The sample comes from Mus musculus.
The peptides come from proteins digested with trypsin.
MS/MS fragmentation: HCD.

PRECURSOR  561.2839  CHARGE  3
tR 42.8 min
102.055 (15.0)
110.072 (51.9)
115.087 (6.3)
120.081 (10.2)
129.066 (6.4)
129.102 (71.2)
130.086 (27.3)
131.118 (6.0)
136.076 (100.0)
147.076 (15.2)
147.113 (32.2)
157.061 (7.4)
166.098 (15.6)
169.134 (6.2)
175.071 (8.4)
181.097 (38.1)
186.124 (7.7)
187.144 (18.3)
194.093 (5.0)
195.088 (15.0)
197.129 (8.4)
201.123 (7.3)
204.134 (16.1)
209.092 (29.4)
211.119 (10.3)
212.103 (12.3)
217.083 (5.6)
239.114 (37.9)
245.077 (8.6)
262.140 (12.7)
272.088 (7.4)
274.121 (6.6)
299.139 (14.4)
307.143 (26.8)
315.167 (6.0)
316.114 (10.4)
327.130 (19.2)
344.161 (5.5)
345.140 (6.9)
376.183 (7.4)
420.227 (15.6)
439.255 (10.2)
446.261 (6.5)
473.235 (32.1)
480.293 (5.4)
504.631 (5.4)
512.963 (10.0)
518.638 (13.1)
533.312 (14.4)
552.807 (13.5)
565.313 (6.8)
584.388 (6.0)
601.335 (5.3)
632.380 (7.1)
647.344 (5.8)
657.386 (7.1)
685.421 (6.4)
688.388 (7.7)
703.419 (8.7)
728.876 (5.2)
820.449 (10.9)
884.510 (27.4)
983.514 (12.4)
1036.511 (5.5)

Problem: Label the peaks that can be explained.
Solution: y1 = 147.11 | y2 = 262.14 | y3 = 376.18 | y4 = 473.24 | y5 = 601.34 | y9^2 = 565.31 | y1-18 = 129.10 | y1-17 = 130.09 | b2-18 = 209.09 | a1 = 102.06 | int. PND = 327.13 | immonium Y = 136.08

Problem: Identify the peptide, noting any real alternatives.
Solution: EPYYVRC(cam)IKPNDK
Conf.: 99%
Probable second peptide in the scan: SSDEAVILC(cam)K, 2+, precursor 561.28. Ions: b2 = 175.07 | y2 = 307.14 | y3 = 420.23 | y4 = 533.31 | y5 = 632.38 | y6 = 703.42